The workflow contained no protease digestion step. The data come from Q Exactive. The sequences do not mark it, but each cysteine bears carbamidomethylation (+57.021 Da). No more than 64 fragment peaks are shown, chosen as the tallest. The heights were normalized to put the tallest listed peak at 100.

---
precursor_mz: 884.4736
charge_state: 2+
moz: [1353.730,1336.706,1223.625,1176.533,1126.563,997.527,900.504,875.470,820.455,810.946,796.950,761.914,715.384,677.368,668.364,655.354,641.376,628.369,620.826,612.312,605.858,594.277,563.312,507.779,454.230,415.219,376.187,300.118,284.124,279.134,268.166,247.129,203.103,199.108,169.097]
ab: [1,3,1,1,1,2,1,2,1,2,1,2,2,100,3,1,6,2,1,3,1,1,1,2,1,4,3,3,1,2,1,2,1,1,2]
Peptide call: LPETFRRPQIDPAVE
Confidence: strong
Formula: C79H126N22O24 | Theoretical neutral mass: 1766.9315 Da | Precursor error: +0.6 ppm | Bond coverage: 5 of 14 | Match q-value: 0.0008 | From protein: Stromal membrane-associated protein 2 (Smap2, Q7TN29) | Position in protein: 97-111 | Species: Mus musculus | Order not fixed by the main ion series: L1-R7, P8-Q9, I10-D11, P12-A13
Ions assigned: internal PA = 169.097 | y2 = 247.129 | internal PAV = 268.166 | internal DPA = 284.124 | y4 = 415.219 | internal PQID = 454.230 | b9++ = 563.312 | y11-H2O++ = 655.354 | b11-H2O++ = 668.364 | b11++ = 677.368 | b14++ = 810.946 | p-H2O++ = 875.470 | b7 = 900.504 | b11-NH3 = 1336.706 | b11 = 1353.730